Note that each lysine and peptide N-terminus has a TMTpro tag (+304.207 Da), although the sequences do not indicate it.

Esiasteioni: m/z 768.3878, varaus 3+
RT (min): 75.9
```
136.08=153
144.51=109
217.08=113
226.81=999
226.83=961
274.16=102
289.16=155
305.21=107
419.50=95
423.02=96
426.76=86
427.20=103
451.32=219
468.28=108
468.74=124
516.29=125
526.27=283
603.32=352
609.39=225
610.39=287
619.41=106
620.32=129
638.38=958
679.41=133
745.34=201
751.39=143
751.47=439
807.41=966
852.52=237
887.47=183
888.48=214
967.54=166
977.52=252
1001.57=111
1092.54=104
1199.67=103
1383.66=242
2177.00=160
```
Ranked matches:
  YGLITDEDDGIGFSQVNR 99%
Chemical formula: C94[13C]7H156N24[15N]2O35
Monoisotopic mass: 2302.1402 Da
Precursor error: +0.6 ppm
Explained intensity: 49%
Bonds covered: 12 of 17
From protein: Uncharacterized RNA methyltransferase Bd3828 (Bd3828, Q6MGU3)
Location: 207-224
Taxon: Bdellovibrio bacteriovorus
Fragment annotation:
ion	m/z
Imm-Y	136.08
int(TD)	217.08
y2	289.16
tag ion	305.21
b1	468.28
y4	516.29
y5	603.32
a3	610.39
b3	638.38
b4	751.47
y7	807.41
b5	852.52
b6	967.54
y9	977.52
y10	1092.54
b10	1383.66

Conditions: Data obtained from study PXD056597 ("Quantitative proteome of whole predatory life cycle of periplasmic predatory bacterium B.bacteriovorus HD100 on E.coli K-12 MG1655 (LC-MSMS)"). Sample from Bdellovibrio bacteriovorus HD100. Sample conditions: strain: HD100 and K-12 MG1655; material: cell pellet; genotype: wild type; medium: Ca/HEPES buffer. Proteins were digested with trypsin. Spectra were acquired on Orbitrap Fusion Lumos.